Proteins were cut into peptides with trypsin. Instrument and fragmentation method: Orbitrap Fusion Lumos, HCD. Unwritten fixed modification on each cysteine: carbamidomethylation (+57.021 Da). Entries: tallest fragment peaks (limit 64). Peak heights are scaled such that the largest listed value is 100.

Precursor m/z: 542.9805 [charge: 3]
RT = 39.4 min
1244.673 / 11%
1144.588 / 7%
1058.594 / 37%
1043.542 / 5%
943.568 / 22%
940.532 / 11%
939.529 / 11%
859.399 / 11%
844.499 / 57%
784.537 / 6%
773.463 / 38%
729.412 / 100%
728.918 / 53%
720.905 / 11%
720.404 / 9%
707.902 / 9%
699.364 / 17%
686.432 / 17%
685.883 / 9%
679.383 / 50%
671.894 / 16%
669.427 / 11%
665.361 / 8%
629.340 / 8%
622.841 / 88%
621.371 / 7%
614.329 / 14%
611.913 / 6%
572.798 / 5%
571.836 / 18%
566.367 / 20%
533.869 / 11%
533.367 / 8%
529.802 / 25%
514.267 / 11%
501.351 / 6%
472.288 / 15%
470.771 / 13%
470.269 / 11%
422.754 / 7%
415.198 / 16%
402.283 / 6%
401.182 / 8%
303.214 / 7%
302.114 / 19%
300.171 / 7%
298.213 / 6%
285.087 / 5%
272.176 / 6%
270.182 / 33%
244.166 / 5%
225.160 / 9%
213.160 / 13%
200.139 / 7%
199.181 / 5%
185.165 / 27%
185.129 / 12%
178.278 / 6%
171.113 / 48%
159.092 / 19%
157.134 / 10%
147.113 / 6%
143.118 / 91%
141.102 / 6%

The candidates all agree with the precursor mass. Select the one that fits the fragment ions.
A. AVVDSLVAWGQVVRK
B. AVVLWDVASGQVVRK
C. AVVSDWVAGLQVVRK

B, which is AVVLWDVASGQVVRK. Match counts for b and y ions: 9 for A, 18 for B and 8 for C.

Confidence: 99%
Ions assigned: {"147.113": "y1+", "303.214": "y2+", "402.283": "y3+", "501.351": "y4+", "686.432": "y6+", "773.463": "y7+", "844.499": "y8+", "422.754": "y8++", "943.568": "y9+", "472.288": "y9++", "1058.594": "y10+", "529.802": "y10++", "1244.673": "y11+", "622.841": "y11++", "679.383": "y12++", "728.918": "y13++", "171.113": "b2+", "270.182": "b3+", "614.329": "y11-NH3++", "720.404": "y13-NH3++", "143.118": "a2+", "185.165": "internal-VL-CO", "213.160": "internal-VL", "272.176": "internal-LW-CO", "300.171": "internal-LW", "302.114": "internal-WD", "401.182": "internal-WDV", "415.198": "internal-LWD", "514.267": "internal-VLWD", "159.092": "immonium W", "720.905": "y13-NH3++ isotope"}